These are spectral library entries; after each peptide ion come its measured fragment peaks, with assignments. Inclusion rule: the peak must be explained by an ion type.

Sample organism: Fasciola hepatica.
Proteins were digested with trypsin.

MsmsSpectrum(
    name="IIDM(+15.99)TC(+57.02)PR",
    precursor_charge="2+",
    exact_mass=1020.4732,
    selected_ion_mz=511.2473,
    msms=[(199.183, 20, "a2+"), (200.189, 5, "a2+ iso1"), (227.173, 11, "b2+"), (272.169, 13, "y2+"), (432.204, 5, "y3+"), (454.703, 9, "y7++"), (533.253, 11, "y4+"), (616.290, 5, "y5-CH4SO+"), (680.293, 14, "y5+"), (795.319, 100, "y6+"), (890.383, 4, "y7-H2O+"), (908.400, 15, "y7+"), (1021.481, 64, "precursor+")]
)
Confidence: fairly confident

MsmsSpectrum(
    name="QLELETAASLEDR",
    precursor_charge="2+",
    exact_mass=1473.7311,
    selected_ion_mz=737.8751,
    msms=[(214.156, 30, "a2+"), (242.149, 36, "b2+"), (243.138, 16, "internal LE"), (290.147, 20, "y2+"), (344.181, 16, "internal LET"), (353.177, 16, "b3-H2O+"), (354.171, 35, "b3-NH3+"), (372.185, 15, "y7-H2O++"), (419.191, 18, "y3+"), (466.274, 12, "b4-H2O+"), (467.251, 34, "b4-NH3+"), (484.283, 18, "b4+"), (532.277, 16, "y4+"), (596.291, 18, "b5-NH3+"), (619.307, 50, "y5+"), (690.333, 52, "y6+"), (697.354, 25, "b6-NH3+"), (761.377, 43, "y7+"), (767.380, 15, "b7-H2O+"), (768.384, 16, "b7-NH3+"), (862.437, 100, "y8+"), (973.442, 22, "y9-H2O+"), (991.489, 94, "y9+"), (1087.520, 11, "y10-NH3+"), (1104.577, 40, "y10+"), (1233.619, 66, "y11+"), (1346.703, 16, "y12+")]
)
Confidence: confident